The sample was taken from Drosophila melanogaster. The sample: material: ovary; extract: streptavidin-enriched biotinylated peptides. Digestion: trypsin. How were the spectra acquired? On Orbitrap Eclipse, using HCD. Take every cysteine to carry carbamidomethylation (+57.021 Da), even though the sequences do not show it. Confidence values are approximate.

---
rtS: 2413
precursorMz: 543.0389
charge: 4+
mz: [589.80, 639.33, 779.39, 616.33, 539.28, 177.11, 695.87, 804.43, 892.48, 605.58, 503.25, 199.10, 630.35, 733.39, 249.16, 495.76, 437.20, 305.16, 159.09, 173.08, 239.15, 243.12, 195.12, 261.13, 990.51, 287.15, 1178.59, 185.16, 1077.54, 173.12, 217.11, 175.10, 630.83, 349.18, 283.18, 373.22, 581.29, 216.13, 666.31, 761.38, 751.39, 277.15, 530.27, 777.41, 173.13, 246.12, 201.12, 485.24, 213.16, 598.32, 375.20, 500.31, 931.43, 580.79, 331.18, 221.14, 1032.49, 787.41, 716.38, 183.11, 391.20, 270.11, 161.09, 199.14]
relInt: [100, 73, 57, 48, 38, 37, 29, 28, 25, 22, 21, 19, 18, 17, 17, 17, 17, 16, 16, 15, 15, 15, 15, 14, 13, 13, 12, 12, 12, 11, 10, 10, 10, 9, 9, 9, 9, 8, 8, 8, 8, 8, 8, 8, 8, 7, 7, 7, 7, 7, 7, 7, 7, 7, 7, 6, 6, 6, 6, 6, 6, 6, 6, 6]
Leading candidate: SKDTAIYLVTSWASRGGTQK (confidence 0.99)
Modifications: none
Molecular formula: C95H153N27O31
Theoretical neutral mass: 2168.1226 Da
Precursor error: +1.8 ppm
Share of listed intensity explained: 65%
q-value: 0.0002
Order taken from the database: S1-K2, D3-A5, S14-K20
Matched peaks:
733.39 → y7
804.43 → y8
990.51 → y9
495.76 → y9²⁺
1077.54 → y10
539.28 → y10²⁺
1178.59 → y11
589.80 → y11²⁺
639.33 → y12²⁺
695.87 → y13²⁺
777.41 → y14²⁺
216.13 → b2
503.25 → b5
616.33 → b6
779.39 → b7
892.48 → b8
787.41 → y8-NH3
530.27 → y10-H2O²⁺
580.79 → y11-H2O²⁺
581.29 → y11-NH3²⁺
485.24 → b5-H2O
243.12 → b5-H2O²⁺
598.32 → b6-H2O
761.38 → b7-H2O
751.39 → a7
173.13 → internal VT-CO
183.11 → internal VT-H2O
185.16 → internal LV-CO
201.12 → internal VT
213.16 → internal LV
249.16 → internal IY-CO
277.15 → internal IY
159.09 → imm(W)